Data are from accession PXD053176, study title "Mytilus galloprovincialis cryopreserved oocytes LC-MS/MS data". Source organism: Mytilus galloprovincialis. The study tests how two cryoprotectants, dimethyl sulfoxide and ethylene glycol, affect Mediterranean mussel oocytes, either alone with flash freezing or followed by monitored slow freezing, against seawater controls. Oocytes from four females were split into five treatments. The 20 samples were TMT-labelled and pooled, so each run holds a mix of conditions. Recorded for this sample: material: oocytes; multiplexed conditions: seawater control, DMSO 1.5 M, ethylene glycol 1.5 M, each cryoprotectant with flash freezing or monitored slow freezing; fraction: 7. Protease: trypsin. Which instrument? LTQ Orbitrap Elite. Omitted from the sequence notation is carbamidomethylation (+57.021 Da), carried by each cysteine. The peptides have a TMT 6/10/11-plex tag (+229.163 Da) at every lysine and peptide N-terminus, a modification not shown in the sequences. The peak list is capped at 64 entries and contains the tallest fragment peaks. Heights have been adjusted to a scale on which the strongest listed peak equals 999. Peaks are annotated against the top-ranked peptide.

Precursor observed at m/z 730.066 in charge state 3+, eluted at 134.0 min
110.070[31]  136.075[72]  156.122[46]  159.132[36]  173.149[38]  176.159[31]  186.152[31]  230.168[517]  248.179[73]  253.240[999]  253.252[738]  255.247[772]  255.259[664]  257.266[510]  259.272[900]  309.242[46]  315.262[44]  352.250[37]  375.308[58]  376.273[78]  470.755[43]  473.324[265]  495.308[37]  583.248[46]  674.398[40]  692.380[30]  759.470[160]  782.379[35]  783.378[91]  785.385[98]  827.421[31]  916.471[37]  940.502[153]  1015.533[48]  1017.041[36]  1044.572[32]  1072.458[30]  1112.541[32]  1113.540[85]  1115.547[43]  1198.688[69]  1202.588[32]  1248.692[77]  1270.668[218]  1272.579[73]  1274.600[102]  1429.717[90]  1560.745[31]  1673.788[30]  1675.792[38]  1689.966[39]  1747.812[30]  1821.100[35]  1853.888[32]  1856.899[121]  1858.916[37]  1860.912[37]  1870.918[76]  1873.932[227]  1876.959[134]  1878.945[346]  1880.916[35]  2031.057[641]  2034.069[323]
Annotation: nothing assigned
Match: unidentified
Neutral mass: 2187.176 Da